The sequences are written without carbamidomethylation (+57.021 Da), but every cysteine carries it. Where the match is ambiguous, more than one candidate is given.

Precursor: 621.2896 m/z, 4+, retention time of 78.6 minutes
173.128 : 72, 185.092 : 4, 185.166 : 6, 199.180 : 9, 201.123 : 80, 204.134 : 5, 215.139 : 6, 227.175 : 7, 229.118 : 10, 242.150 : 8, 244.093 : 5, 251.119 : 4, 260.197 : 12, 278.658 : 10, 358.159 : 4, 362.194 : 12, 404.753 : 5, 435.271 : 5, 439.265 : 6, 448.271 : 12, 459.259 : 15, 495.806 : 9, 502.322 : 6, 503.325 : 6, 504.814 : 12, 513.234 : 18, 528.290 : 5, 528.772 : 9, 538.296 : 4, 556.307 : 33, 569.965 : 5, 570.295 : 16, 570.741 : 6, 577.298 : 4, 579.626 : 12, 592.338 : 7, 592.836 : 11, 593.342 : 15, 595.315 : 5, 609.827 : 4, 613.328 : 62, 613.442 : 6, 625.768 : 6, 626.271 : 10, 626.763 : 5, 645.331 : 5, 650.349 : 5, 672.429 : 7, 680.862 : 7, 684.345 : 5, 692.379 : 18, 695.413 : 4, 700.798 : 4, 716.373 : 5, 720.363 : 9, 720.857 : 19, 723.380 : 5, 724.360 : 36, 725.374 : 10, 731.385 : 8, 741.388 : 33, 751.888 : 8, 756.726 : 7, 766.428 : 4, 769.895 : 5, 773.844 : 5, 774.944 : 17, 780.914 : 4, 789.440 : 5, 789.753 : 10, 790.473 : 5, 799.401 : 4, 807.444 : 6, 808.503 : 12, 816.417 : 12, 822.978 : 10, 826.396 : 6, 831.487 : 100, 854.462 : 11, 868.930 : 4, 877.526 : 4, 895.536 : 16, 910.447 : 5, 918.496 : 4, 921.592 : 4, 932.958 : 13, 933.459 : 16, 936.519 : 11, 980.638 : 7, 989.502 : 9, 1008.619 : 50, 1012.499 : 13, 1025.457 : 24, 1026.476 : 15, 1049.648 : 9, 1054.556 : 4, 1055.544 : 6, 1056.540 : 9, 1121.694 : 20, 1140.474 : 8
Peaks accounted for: 684.345 = y5, 1025.457 = y8 +PDE, 513.234 = y8 2+, 1140.474 = y9 +D, 570.741 = y9 2+, 773.844 = y12 2+ +FMQ, 227.175 = b2 +IL, 435.271 = b4 +AH, 936.519 = b9, 625.768 = y10-H2O 2+, 626.271 = y10-NH3 2+, 918.496 = b9-H2O, 720.363 = b13-H2O 2+, 720.857 = b13-NH3 2+, 826.396 = b15-H2O 2+, 199.180 = a2
Leading candidate: ILAHLTGTEFMQDPDEDYMKK [90%]
Modified residues: none
Chemical formula: C109H168N26O36S2
Monoisotopic mass: 2481.1556 Da
Precursor mass error: -10.6 ppm
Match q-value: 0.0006
Order taken from the database: A3-H4, L5-E9, F10-Q12, P14-E16, D17-K21
Apparently also in the isolation window: TVLQRPLSLIQGPPGTGK/3 at m/z 621.36, with 201.123 = b2, 204.134 = y2, 459.259 = y5, 556.307 = y6, 613.328 = y7, 741.388 = y8, 808.503 = b7, 895.536 = b8, 1008.619 = b9

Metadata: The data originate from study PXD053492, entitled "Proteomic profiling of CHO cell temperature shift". Species of origin: Cricetulus griseus. The study asks how lowering culture temperature changes the proteome of a monoclonal antibody-producing CHO-K1 cell line. Shake-flask cultures were grown at 37 °C, and after 48 h some flasks were shifted to 31 °C while the others stayed at 37 °C. Cells were sampled for label-free LC-MS/MS proteomics. Experimental condition: strain: CHO-K1 (monoclonal antibody producing); material: cells; medium: SFM-II; treatment: 37 °C (no shift). Digestion: trypsin. Peptides were fragmented with HCD and the spectra were recorded on Orbitrap Eclipse.